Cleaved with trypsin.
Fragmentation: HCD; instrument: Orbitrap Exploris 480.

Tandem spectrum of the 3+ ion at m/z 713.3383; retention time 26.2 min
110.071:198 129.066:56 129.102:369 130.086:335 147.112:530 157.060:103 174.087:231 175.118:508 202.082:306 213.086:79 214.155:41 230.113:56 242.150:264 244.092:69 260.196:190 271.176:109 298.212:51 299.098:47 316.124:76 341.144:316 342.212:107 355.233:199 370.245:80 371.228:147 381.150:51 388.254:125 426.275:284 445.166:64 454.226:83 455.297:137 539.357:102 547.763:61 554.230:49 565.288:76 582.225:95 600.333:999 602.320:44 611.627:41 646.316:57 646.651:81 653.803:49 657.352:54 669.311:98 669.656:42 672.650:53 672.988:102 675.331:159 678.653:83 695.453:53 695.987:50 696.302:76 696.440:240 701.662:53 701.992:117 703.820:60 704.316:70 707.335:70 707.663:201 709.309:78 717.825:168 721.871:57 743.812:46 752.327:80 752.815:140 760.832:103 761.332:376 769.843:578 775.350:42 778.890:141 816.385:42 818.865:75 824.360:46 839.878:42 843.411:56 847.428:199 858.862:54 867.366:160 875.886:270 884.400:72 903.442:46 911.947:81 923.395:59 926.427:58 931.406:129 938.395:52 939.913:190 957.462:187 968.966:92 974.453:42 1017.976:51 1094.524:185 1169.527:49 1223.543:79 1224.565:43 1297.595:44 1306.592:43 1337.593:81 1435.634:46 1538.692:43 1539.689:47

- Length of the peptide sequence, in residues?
  A total of 18 residues.

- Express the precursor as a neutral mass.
  2136.993 Da, calculated as (m/z − 1.00728) × 3.

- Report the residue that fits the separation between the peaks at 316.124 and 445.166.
  The difference is 129.042, which corresponds to glutamate (E), residue mass 129.043.

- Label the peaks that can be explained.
  110.071 = Imm-H | 129.102 = y(1)-H2O | 130.086 = y(1)-NH3 | 147.112 = y(1) | 174.087 = a(2) | 202.082 = b(2) | 213.086 = int. DP | 214.155 = int. QI-CO | 242.150 = int. QI | 244.092 = int. NE | 260.196 = y(2) | 299.098 = b(3)-NH3 | 316.124 = b(3) | 341.144 = int. PDQ | 370.245 = y(3)-H2O | 371.228 = y(3)-NH3 | 381.150 = int. NEH | 388.254 = y(3) | 445.166 = b(4) | 454.226 = int. PDQI | 554.230 = a(5) | 582.225 = b(5) | 600.333 = y(5) | 646.316 = y(16)(3+) | 646.651 = y(16)(3+) 13C | 657.352 = y(11)(2+) | 703.820 = b(12)-NH3(2+) | 704.316 = b(12)-NH3(2+) 13C | 707.335 = prec-H2O(3+) | 707.663 = prec-NH3(3+) | 721.871 = y(12)(2+) | 760.832 = b(13)-H2O(2+) | 761.332 = b(13)-NH3(2+) | 769.843 = b(13)(2+) | 778.890 = y(13)(2+) | 847.428 = y(14)(2+) | 867.366 = b(15)-NH3(2+) | 875.886 = b(15)(2+) | 903.442 = y(15)-NH3(2+) | 911.947 = y(15)(2+) | 931.406 = b(16)-NH3(2+) | 938.395 = b(8) | 939.913 = b(16)(2+) | 968.966 = y(16)(2+) | 1538.692 = b(13) | 1539.689 = b(13) 13C

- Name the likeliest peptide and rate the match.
  NSNEHNELLRDTDPDQIK, probability 99%